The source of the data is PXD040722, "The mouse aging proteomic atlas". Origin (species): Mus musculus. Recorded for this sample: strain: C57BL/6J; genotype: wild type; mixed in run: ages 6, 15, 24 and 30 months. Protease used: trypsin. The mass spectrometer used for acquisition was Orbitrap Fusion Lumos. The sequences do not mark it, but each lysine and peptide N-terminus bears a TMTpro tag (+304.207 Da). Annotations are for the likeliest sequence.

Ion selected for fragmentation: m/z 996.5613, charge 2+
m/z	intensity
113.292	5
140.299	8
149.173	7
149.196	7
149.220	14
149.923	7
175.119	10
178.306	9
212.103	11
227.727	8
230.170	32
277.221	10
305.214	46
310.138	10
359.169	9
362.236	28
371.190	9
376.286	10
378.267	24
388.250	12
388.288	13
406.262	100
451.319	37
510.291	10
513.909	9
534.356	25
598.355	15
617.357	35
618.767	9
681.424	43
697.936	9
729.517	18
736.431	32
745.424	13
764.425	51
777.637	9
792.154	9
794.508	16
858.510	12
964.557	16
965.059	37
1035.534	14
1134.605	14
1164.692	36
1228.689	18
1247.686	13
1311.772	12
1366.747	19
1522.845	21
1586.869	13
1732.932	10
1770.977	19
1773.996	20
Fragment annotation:
* 451.319 = y1+ +K
* 598.355 = y2+ +M[Oxidation]
* 745.424 = y3+ +F
* 858.510 = y4+ +L
* 1228.689 = y8+
* 1586.869 = y11+ +PNF
* 406.262 = b1+ +T
* 617.357 = b3+ +PN
* 764.425 = b4+ +F
* 1035.534 = b7+ +PSS
* 1134.605 = b8+ +V
* 1247.686 = b9+ +L
* 534.356 = y2-CH4SO+
* 681.424 = y3-CH4SO+
* 794.508 = y4-CH4SO+
* 1164.692 = y8-CH4SO+
* 378.267 = a1+
* 736.431 = a4+
* 964.557 = parent-CH4SO++
* 359.169 = internal PNF
* 371.190 = internal PSSV
* 305.214 = tag ion
Best hit: TPNFPSSVLFM[Oxidation]K, probability 99%
PTMs: oxidation on M11 | Formula: C80[13C]14H148N16[15N]4O24S | Calculated monoisotopic mass: 1991.1047 Da | Matched intensity: 59% | Observed mass: 1991.108 Da | Stretches of unproven order: P2-N3, P5-S7